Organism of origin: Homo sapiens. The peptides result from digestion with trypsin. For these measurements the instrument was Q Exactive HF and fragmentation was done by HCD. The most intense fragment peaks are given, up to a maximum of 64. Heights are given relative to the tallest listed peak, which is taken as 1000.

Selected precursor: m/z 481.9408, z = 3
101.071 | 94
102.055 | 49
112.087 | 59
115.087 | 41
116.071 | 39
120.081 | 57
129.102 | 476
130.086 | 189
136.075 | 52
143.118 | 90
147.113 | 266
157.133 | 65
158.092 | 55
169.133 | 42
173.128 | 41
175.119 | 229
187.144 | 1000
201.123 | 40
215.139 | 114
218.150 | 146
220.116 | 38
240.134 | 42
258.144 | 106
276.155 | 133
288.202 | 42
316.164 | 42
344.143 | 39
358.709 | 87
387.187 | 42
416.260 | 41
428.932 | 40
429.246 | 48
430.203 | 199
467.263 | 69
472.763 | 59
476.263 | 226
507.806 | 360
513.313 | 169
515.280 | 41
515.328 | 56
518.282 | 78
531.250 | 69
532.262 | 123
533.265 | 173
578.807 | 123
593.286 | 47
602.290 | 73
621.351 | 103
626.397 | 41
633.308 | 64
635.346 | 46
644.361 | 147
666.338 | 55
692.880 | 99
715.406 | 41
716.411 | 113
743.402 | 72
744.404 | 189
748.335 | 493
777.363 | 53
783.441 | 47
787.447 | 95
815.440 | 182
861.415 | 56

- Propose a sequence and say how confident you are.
  RGTDTLREVQLR 0.99

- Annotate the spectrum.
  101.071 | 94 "immonium Q"
102.055 | 49 "immonium E"
112.087 | 59 "immonium R-NH3"
115.087 | 41 "?"
116.071 | 39 "?"
120.081 | 57 "?"
129.102 | 476 "?"
130.086 | 189 "?"
136.075 | 52 "?"
143.118 | 90 "?"
147.113 | 266 "?"
157.133 | 65 "?"
158.092 | 55 "b3++"
169.133 | 42 "?"
173.128 | 41 "?"
175.119 | 229 "y1"
187.144 | 1000 "?"
201.123 | 40 "?"
215.139 | 114 "?"
218.150 | 146 "?"
220.116 | 38 "?"
240.134 | 42 "?"
258.144 | 106 "?"
276.155 | 133 "?"
288.202 | 42 "y2"
316.164 | 42 "?"
344.143 | 39 "?"
358.709 | 87 "?"
387.187 | 42 "?"
416.260 | 41 "y3"
428.932 | 40 "?"
429.246 | 48 "?"
430.203 | 199 "b4"
467.263 | 69 "?"
472.763 | 59 "?"
476.263 | 226 "parent-NH3+++"
507.806 | 360 "y8++"
513.313 | 169 "?"
515.280 | 41 "?"
515.328 | 56 "y4"
518.282 | 78 "?"
531.250 | 69 "b5"
532.262 | 123 "?"
533.265 | 173 "?"
578.807 | 123 "b10++"
593.286 | 47 "?"
602.290 | 73 "?"
621.351 | 103 "?"
626.397 | 41 "?"
633.308 | 64 "?"
635.346 | 46 "b11++"
644.361 | 147 "?"
666.338 | 55 "?"
692.880 | 99 "?"
715.406 | 41 "?"
716.411 | 113 "?"
743.402 | 72 "?"
744.404 | 189 "?"
748.335 | 493 "?"
777.363 | 53 "?"
783.441 | 47 "y6-NH3"
787.447 | 95 "?"
815.440 | 182 "?"
861.415 | 56 "?"